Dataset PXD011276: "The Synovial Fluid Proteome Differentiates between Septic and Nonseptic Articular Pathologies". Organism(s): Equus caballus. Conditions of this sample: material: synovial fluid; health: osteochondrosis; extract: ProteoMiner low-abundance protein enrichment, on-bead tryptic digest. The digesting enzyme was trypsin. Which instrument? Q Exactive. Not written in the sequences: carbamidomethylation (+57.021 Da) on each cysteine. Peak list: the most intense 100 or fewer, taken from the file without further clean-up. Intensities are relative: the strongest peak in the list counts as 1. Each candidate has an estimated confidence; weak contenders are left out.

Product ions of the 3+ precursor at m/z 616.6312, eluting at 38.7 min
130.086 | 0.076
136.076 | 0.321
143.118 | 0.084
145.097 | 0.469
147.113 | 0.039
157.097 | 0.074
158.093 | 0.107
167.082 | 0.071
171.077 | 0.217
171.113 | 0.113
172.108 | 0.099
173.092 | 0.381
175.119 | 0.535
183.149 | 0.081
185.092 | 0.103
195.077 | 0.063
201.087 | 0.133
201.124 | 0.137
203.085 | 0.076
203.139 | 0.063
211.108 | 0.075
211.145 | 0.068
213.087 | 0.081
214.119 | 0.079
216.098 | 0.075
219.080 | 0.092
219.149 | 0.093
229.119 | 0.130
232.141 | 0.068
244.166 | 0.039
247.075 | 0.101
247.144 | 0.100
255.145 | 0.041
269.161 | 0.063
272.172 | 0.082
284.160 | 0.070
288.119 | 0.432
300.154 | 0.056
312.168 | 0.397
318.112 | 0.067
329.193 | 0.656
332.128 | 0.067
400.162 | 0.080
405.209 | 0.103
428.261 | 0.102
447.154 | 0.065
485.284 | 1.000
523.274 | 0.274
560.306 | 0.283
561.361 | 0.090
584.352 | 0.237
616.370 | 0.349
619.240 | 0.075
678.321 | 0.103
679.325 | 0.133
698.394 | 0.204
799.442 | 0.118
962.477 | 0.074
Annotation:
175.119 y1
232.141 y2
329.193 y3
428.261 y4
485.284 y5
584.352 y6
698.394 y7
799.442 y8
173.092 b2
288.119 b3
619.240 b6
158.093 y1-17
312.168 y3-17
145.097 a2
157.097 internal VG
201.087 internal AE
201.124 internal EV-28
203.085 internal MA
211.108 internal EV-18
214.119 internal NV
216.098 internal TN
219.080 internal DM-28
229.119 internal EV
247.075 internal DM
300.154 internal AEV
318.112 internal ADM
332.128 internal MAE
447.154 internal DMAE
Putative IDs:
1. TADMAEVETTTNVGVPGR: 0.99
Modifications: none
Molecular formula: C75H126N22O30S
Calculated monoisotopic mass: 1846.8731 Da
Residues the ladder does not order: T1-A2, M4-E6, V7-T10